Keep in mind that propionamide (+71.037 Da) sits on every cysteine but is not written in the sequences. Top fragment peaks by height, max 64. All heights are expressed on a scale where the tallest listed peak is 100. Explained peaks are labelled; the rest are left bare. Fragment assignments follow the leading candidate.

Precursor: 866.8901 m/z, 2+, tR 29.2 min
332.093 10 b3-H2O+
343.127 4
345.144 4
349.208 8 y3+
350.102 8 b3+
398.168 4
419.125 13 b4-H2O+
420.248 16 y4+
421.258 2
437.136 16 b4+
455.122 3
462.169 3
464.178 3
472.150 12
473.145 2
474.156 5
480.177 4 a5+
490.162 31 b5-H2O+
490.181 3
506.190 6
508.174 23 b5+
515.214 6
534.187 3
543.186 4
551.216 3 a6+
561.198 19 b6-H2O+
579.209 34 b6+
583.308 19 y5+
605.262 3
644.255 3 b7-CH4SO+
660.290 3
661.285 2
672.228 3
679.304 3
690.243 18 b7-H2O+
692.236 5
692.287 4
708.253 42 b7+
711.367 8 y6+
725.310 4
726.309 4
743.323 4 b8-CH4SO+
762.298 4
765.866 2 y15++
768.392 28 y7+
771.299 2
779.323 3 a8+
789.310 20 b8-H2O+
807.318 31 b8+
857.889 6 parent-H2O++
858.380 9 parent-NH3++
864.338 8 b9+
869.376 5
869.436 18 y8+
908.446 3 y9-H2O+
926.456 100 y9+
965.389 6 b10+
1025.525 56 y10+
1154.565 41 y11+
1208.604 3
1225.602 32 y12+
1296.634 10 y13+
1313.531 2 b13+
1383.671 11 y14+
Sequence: DSM[Oxidation]SAAEVGTGQYATTK
Match probability: 99%
Modifications: oxidation on M3
Formula: C70H113N19O30S
Monoisotopic mass: 1731.7621 Da
Share of listed intensity explained: 86%
Neutral mass: 1731.766 Da

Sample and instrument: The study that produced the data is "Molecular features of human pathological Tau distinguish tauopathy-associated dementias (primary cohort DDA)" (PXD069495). Sample organism: Homo sapiens. Conditions of this sample: material: cerebral cortex; clinical group: chronic traumatic encephalopathy; extract: sarkosyl-insoluble fraction. Enzyme used for proteolysis: trypsin. Spectra were acquired on timsTOF Pro.